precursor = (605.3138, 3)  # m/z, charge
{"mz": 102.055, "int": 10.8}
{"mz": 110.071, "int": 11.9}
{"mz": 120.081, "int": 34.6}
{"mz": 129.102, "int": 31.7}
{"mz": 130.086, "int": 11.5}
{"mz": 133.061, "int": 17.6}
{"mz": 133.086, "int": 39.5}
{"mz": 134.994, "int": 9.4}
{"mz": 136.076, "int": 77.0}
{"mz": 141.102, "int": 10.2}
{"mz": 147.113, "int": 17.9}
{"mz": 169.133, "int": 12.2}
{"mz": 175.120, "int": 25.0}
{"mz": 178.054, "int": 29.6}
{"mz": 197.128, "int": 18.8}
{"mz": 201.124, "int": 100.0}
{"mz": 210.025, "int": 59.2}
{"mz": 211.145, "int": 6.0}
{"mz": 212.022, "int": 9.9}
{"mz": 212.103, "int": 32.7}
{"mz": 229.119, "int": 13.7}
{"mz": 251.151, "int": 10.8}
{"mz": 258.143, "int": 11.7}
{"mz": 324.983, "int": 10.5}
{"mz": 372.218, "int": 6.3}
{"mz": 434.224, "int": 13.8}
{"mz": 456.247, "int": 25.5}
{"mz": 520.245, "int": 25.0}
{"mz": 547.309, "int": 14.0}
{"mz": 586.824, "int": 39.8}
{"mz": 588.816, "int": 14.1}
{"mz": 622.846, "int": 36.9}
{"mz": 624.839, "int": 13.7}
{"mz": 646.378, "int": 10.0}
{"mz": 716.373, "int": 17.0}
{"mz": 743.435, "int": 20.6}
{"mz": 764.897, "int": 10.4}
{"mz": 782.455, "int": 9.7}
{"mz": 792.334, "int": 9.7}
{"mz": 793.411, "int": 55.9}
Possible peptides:
1. DIGPSYRQDYALFLR: high
PTMs: none
Elemental formula: C83H124N22O24
Monoisotopic mass: 1812.9159 Da
Share of listed intensity explained: 38%
Bonds covered: 5 of 14
Protein: Cilia- and flagella-associated protein 47 (CFAP47, Q6ZTR5)
Taxon: Homo sapiens
Measured neutral mass: 1812.920 Da
Peak labels: [(120.08, "immonium F"), (136.08, "immonium Y"), (175.12, "y1"), (201.12, "a2"), (229.12, "b2"), (258.14, "a3"), (716.37, "y11++"), (764.90, "y12++"), (782.46, "y6"), (793.41, "y13++")]

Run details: The origin of the sample is Homo sapiens. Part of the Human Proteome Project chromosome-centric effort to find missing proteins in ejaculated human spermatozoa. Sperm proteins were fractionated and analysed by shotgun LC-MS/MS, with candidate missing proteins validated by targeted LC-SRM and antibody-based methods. Recorded for this sample: material: ejaculated spermatozoa. The digest was prepared with trypsin. Peptide fragmentation: HCD.